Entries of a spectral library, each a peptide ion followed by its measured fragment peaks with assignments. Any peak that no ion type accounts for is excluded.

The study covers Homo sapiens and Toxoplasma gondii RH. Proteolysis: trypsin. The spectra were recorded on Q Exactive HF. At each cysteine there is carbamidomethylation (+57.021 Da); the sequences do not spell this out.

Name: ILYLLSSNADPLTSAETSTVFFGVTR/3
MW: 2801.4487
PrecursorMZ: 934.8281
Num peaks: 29
120.081 3 imm(F)
136.076 2 imm(Y)
175.119 2 y1
183.149 1 int(PL-CO)
187.144 1 int(LT-CO)
199.181 3 a2
201.124 1 int(LS)
211.144 2 int(PL)
213.087 1 int(DP)
215.139 2 int(LT)
227.176 5 b2
276.166 4 y2
277.154 2 int(LY)
294.182 2 int(PLT-H2O)
312.192 3 int(PLT)
326.173 2 int(DPL)
390.239 16 b3
432.257 5 y4
475.328 4 a4
503.325 15 b4
579.325 11 y5
726.396 54 y6
825.452 40 y7
926.506 29 y8
1013.540 76 y9
1114.585 100 y10
1243.624 76 y11
1314.672 15 y12
1401.701 24 y13
P(correct): 0.99

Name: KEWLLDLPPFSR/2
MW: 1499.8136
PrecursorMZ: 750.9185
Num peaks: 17
102.056 1 imm(E)
120.081 15 imm(F)
158.093 2 y1-NH3
159.092 5 imm(W)
175.119 13 y1
201.124 8 int(LD-CO)
229.119 5 int(LD)
240.135 6 b2-H2O
245.129 4 y2-NH3
316.130 3 int(EW)
557.316 9 b4
603.328 56 y5
716.411 100 y6
785.405 14 b6
944.515 51 y8
1057.595 50 y9
1243.681 85 y10
P(correct): 0.98